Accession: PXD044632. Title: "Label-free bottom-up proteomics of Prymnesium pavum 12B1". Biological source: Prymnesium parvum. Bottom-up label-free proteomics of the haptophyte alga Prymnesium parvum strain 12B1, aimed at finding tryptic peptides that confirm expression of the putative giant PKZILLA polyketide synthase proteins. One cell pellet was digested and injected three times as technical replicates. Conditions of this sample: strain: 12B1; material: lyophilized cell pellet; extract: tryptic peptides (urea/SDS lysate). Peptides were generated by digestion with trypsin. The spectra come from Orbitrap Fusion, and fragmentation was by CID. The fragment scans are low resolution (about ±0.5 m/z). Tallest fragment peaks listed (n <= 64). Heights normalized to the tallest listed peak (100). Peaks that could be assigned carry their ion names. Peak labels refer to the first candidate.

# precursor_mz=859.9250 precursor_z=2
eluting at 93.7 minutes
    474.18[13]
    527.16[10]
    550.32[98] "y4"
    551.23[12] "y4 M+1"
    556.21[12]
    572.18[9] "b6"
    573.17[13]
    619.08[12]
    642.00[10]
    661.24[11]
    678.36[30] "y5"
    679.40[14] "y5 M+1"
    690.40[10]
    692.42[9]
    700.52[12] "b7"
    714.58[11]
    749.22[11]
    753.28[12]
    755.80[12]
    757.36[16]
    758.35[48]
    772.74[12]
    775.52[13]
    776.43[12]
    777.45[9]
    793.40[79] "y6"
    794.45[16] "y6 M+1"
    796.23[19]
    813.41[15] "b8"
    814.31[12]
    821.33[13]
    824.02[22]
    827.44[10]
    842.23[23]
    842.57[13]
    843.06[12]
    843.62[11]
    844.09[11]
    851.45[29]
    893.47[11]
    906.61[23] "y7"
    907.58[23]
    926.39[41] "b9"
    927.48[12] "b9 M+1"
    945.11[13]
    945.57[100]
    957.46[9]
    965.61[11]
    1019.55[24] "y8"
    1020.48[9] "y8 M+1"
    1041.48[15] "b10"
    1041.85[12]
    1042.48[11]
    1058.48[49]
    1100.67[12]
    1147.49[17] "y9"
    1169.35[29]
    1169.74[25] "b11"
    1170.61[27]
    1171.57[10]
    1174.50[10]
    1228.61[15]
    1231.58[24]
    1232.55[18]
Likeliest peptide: GAVDTQQLIDQPFMR (0.99)
Modified residues: none
Calculated monoisotopic mass: 1717.8458 Da
Protein: Nucleotide-diphospho-sugar transferase domain-containing protein (AB1Y20_009121, A0AB34K0G7)